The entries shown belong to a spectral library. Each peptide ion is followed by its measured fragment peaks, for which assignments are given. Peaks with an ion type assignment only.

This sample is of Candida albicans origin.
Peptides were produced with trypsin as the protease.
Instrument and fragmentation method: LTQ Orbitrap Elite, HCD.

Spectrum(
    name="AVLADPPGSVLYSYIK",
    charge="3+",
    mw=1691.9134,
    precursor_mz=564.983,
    ms2={1126.620: (16, "y10"), 1029.573: (9, "y9"), 786.442: (33, "y6"), 673.362: (31, "y5"), 612.343: (28, "y11^2"), 510.296: (21, "y4"), 438.238: (10, "internal PPGSV"), 339.168: (13, "internal PPGS"), 300.157: (17, "internal LAD"), 284.200: (11, "b3"), 260.198: (18, "y2"), 171.114: (42, "b2"), 147.114: (48, "y1"), 143.119: (79, "a2"), 136.077: (100, "Y immonium"), 130.087: (34, "y1-NH3"), 129.103: (53, "y1-H2O")}
)
ID confidence: almost certain

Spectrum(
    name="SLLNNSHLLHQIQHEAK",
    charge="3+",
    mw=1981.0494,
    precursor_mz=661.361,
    ms2={1216.693: (3, "y10"), 1103.604: (6, "y9"), 990.520: (10, "y8"), 891.479: (18, "y15^2"), 882.971: (7, "b15^2"), 853.457: (6, "y7"), 834.936: (16, "y14^2"), 826.427: (5, "y14-NH3^2"), 777.915: (7, "y13^2"), 769.404: (4, "y13-NH3^2"), 725.400: (7, "y6"), 720.894: (6, "y12^2"), 677.382: (4, "y11^2"), 612.314: (7, "y5"), 594.654: (4, "y15^3"), 484.255: (8, "y4"), 347.195: (4, "y3"), 338.183: (3, "internal SHL"), 329.184: (6, "y3-H2O"), 314.210: (3, "b3"), 267.110: (5, "internal HE"), 228.135: (5, "internal LN"), 218.151: (10, "y2"), 201.125: (33, "b2"), 200.140: (6, "y2-H2O"), 173.130: (100, "a2"), 147.114: (6, "y1"), 130.087: (4, "y1-NH3"), 129.103: (11, "y1-H2O"), 110.072: (23, "H immonium")}
)
ID confidence: almost certain